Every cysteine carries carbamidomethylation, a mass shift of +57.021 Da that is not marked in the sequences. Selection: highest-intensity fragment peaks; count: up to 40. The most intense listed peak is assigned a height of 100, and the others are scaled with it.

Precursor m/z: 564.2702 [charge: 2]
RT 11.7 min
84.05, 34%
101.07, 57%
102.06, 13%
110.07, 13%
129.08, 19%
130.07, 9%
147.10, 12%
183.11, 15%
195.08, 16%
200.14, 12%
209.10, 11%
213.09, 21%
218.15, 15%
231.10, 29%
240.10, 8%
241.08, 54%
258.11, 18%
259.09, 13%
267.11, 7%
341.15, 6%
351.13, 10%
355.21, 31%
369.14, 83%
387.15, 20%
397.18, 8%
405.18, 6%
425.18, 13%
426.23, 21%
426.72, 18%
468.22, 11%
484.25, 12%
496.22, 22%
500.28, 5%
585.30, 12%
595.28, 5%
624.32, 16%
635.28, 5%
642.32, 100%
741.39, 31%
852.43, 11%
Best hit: EEQVGTEHAK (confidence 99%)
Modified residues: none; Formula: C46H74N14O19; Intensity explained: 72%; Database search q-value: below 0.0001; Precursor neutral mass: 1126.526 Da
Peak annotations:
| m/z | ion |
|---|---|
| 101.07 | immonium Q |
| 110.07 | immonium H |
| 200.14 | y2-18 |
| 209.10 | internal HA |
| 218.15 | y2 |
| 231.10 | a2 |
| 240.10 | internal EQ-18 |
| 241.08 | b2-18 |
| 258.11 | internal EQ |
| 259.09 | b2 |
| 267.11 | internal EH |
| 355.21 | y3 |
| 369.14 | b3-18 |
| 387.15 | b3 |
| 425.18 | internal GTEH |
| 426.23 | y8-18^2+ |
| 426.72 | y8-17^2+ |
| 484.25 | y4 |
| 585.30 | y5 |
| 642.32 | y6 |
| 741.39 | y7 |
| 852.43 | y8-17 |

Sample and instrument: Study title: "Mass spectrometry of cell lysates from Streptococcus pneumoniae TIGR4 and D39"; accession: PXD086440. The study's record names Streptococcus pneumoniae TIGR4 and Streptococcus pneumoniae D39. Sample conditions: strain: TIGR4; genotype: wild type; material: cell lysate; extract: size-exclusion fractions 4-5, >10 kDa, SDS-PAGE band. Protein cleavage by trypsin. Run on Q Exactive HF.